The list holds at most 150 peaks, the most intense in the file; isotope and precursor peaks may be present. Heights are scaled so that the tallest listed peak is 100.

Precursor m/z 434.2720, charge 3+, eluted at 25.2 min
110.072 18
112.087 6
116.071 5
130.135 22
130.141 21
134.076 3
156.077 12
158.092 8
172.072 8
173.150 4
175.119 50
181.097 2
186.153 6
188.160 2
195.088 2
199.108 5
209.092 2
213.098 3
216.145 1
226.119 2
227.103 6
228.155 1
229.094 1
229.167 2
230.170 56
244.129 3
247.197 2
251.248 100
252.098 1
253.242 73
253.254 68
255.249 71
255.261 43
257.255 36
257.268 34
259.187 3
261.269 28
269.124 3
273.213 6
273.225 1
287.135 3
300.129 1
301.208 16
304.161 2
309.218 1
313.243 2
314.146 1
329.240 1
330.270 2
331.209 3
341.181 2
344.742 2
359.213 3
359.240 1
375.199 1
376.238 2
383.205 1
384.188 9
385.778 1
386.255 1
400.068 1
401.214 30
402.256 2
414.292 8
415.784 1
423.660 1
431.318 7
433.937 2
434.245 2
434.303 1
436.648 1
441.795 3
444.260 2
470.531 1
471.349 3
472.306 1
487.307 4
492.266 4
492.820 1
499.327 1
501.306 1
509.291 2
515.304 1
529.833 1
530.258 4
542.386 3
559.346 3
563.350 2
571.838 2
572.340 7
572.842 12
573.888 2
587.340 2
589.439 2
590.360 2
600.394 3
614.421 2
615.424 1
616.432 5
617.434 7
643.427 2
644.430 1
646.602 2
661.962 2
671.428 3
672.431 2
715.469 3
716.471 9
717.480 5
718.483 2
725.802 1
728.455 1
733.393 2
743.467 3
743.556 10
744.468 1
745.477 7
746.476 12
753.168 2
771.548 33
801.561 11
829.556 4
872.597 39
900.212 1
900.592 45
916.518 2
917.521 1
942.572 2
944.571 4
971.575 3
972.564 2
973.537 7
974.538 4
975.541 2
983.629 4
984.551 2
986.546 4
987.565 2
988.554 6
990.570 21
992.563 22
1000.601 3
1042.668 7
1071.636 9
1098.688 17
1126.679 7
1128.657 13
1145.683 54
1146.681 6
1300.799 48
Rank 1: [TMT6plex]-ALK[TMT6plex]EPER (confidence 99%)
Modified residues: a TMT 6/10/11-plex tag on the N-terminus and a TMT 6/10/11-plex tag on K3
Elemental formula: C52[13C]8H103N13[15N]2O16
Mass error: +1.9 ppm
Cleavages seen: 6 of 6
Neutral mass: 1299.794 Da
Order not shown by the fragments: none
Peak labels:
175.119  y1+
304.161  y2+
401.214  y3+
530.258  y4+
444.260  y5++
1000.601  y6+
301.208  b1+
414.292  b2+
771.548  b3+
900.592  b4+
499.327  b5++
1126.679  b6+
158.092  y1-NH3+
287.135  y2-NH3+
383.205  y3-H2O+
384.188  y3-NH3+
441.795  b4-H2O++
273.213  a1+
743.556  a3+
872.597  a4+
1098.688  a6+
1300.799  parent+
112.087  imm(R-NH3)
230.170  tag ion
130.135  reporter ion
130.141  reporter ion

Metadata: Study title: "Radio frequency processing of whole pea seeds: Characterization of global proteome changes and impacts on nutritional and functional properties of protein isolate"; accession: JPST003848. Sample: Lathyrus oleraceus subsp. oleraceus. The sample: material: seed protein isolate. The proteins had been digested by trypsin. Spectra from Q Exactive.